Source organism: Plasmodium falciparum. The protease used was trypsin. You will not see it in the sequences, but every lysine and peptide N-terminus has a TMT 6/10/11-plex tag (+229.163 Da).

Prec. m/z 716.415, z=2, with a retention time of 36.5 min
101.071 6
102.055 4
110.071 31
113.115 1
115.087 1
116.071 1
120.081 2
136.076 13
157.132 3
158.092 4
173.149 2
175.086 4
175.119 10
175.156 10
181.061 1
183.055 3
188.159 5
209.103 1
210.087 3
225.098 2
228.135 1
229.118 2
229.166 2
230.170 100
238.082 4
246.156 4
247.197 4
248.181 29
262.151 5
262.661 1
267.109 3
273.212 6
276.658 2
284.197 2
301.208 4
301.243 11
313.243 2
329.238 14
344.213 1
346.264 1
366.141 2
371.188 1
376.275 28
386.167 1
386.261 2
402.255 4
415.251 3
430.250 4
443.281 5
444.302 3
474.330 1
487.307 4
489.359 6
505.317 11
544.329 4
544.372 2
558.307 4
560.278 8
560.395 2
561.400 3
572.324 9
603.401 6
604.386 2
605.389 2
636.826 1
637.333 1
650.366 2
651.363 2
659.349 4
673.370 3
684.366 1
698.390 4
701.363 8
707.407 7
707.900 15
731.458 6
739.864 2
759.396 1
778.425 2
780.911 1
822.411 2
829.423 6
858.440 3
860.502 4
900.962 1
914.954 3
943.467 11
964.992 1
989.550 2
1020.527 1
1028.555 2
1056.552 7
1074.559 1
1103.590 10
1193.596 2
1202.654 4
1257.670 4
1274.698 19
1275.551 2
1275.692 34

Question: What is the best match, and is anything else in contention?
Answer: VNEEQNIK
How sure: 0.99

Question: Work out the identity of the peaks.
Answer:
mz,ion
101.07,imm. Q
102.06,imm. E
230.17,cleaved tag
301.24,a_1+
329.24,b_1+
376.28,y_1+
443.28,b_2+
489.36,y_2+
544.33,a_3+
572.32,b_3+
603.40,y_3+
673.37,a_4+
701.36,b_4+
707.41,parent-H2O++
707.90,parent-NH3++
731.46,y_4+
829.42,b_5+
860.50,y_5+
943.47,b_6+
989.55,y_6+
1028.56,a_7+
1056.55,b_7+
1103.59,y_7+